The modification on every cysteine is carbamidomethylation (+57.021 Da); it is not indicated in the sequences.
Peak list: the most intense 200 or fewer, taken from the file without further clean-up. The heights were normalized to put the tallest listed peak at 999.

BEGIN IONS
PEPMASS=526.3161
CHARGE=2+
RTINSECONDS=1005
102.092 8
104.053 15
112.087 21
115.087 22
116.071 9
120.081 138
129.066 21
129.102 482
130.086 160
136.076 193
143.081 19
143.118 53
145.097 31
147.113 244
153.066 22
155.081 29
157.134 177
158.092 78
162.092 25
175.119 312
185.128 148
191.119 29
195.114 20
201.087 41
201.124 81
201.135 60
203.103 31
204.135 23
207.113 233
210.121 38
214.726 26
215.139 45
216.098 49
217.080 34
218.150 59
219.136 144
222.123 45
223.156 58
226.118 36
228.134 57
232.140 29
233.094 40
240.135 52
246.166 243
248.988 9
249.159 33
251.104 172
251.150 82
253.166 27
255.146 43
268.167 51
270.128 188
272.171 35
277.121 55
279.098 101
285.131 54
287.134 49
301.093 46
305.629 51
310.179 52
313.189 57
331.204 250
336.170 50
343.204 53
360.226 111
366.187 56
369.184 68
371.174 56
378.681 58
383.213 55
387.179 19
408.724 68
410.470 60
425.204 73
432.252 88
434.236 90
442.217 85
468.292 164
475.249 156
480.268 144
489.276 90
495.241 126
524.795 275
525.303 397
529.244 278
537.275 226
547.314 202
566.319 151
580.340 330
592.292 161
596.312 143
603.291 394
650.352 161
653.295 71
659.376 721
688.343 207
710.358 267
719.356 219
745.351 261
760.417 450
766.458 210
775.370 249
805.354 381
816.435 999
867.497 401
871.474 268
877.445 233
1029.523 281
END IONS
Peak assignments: 147.113 = y1 +K, 218.150 = y2 +A, 468.292 = y4 +HL, 766.458 = y7 +NAI, 867.497 = y8 +T, 185.128 = b2 +AL, 129.102 = y1-H2O, 130.086 = y1-NH3, 201.124 = y2-NH3, 268.167 = b3-H2O, 157.134 = a2
Suggested sequence: ALTNAIHLAK, good
Formula: C47H82N14O13; Theoretical neutral mass: 1050.6186 Da; Matched intensity: 15%; Protein match: Importin N-terminal domain-containing protein (CHLRE_01g034000v5, A0A2K3E702); Location: 203-212; Species: Chlamydomonas reinhardtii; Observed mass: 1050.618 Da; Order taken from the database: A1-L2, N4-I6, H7-L8

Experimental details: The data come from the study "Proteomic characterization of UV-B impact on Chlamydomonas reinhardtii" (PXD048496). The sample material stems from Chlamydomonas reinhardtii. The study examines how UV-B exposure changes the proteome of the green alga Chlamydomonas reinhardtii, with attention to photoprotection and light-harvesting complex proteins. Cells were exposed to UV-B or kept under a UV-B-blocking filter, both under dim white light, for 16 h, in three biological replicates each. The protease used was trypsin. Note that the instrument was Q Exactive HF.